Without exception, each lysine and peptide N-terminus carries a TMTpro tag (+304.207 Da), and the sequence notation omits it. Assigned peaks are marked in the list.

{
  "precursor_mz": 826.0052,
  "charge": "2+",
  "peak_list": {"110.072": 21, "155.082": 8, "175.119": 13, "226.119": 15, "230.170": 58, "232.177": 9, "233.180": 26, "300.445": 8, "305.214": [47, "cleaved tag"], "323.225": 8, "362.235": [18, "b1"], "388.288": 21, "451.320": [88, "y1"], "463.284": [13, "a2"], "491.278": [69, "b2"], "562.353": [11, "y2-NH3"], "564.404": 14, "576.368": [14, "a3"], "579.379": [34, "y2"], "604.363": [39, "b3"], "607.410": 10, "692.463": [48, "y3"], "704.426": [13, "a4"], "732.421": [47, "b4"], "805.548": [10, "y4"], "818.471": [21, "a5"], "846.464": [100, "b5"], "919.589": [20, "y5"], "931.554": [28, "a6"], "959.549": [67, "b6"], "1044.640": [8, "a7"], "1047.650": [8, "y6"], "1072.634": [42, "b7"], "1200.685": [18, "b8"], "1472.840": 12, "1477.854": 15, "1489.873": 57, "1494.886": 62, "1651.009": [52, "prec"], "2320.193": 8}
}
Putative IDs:
1. GEIQNILQK (0.99)
Precursor error: -0.2 ppm | Intensity explained: 69% | Cleavages seen: 8 of 8 | Measured neutral mass: 1649.996 Da | Order not shown by the fragments: none

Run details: Organism(s): Homo sapiens. The proteins had been digested by trypsin. What were the spectra measured on? Q Exactive HF-X. Charge deconvolution was applied to those fragments whose charge was readable.